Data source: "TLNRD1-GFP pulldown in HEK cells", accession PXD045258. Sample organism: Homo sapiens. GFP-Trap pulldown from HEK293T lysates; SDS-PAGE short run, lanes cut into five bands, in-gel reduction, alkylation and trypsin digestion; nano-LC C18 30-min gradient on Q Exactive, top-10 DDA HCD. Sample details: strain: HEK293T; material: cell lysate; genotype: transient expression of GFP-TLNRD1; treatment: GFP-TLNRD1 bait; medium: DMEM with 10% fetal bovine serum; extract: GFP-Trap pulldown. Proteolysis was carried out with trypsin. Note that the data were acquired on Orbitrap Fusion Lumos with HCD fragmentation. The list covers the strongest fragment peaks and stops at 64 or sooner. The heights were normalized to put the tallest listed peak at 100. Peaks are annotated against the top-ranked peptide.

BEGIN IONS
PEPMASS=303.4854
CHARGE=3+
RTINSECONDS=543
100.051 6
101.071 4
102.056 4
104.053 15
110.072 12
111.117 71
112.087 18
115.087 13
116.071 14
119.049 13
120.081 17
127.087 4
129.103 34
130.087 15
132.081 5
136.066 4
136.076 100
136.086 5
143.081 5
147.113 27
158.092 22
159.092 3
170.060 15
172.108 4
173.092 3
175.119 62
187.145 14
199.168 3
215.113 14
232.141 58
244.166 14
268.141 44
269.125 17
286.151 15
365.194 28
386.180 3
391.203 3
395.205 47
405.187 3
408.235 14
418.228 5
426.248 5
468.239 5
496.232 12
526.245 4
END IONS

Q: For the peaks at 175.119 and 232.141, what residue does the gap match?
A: Between the peaks lies a gap of 57.022, matching glycine (G), for which the residue mass is 57.021.

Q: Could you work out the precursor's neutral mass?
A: 907.434 Da, the result of (m/z minus 1.00728) times 3.

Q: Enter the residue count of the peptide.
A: 7 residues.

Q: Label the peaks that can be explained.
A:
| m/z | ion |
|---|---|
| 136.08 | imm Y |
| 175.12 | y1 |
| 232.14 | y2 |
| 395.21 | y3 |
| 268.14 | b2-H2O |
| 365.19 | b3-H2O |
| 158.09 | y1-NH3 |
| 112.09 | imm R-NH3 |
| 269.13 | b2-NH3 |
| 286.15 | b2 |
| 104.05 | imm M |
| 215.11 | y2-NH3 |
| 496.23 | b4-H2O |
| 526.25 | y4 |
| 102.06 | a1 |

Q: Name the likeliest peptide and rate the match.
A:
1. ERPMYGR, 0.99

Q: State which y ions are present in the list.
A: y1, y2, y3 and y4.